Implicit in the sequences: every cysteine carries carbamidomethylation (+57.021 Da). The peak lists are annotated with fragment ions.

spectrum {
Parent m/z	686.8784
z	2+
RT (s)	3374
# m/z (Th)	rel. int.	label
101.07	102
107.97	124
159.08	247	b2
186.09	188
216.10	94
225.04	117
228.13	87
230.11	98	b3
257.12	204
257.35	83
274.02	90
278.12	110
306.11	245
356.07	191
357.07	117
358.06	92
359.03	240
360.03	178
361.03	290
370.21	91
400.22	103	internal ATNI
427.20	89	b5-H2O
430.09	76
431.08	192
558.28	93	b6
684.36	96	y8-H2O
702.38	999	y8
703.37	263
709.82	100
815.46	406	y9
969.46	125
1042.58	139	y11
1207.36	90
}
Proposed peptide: SAATNIIPSATGAAK
Certainty: strong, 90%
Modifications: none | Theoretical neutral mass: 1371.7358 Da | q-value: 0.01 | Order taken from the database: S1-A2, N5-I6, P8-K15

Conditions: The study's record names Physcomitrium patens and Arabidopsis thaliana. The protease used was trypsin. For these measurements the instrument was Q Exactive.